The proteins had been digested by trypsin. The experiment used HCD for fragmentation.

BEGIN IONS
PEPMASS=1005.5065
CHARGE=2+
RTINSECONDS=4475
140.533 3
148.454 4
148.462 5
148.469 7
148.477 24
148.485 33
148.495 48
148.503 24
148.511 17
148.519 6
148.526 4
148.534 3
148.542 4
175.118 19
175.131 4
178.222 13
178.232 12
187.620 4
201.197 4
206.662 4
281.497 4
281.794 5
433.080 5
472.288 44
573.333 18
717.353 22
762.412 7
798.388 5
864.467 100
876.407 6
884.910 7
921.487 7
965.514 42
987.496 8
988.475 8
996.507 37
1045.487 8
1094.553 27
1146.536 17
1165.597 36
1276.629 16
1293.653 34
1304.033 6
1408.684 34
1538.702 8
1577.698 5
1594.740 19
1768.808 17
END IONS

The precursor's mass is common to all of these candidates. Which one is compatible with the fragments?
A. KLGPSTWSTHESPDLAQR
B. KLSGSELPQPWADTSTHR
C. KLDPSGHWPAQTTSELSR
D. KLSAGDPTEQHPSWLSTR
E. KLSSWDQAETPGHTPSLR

E, sequence KLSSWDQAETPGHTPSLR.

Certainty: very high, 99%
Annotated peaks: 175.118 = y_1, 472.288 = y_4, 573.333 = y_5, 864.467 = y_8, 965.514 = y_9, 1094.553 = y_10, 1165.597 = y_11, 1293.653 = y_12, 1408.684 = y_13, 1594.740 = y_14, 1768.808 = y_16, 884.910 = y_16(2+), 717.353 = b_6, 1045.487 = b_9, 1146.536 = b_10, 1538.702 = b_14, 1276.629 = y_12-NH3, 876.407 = y_16-NH3(2+), 996.507 = p-H2O(2+)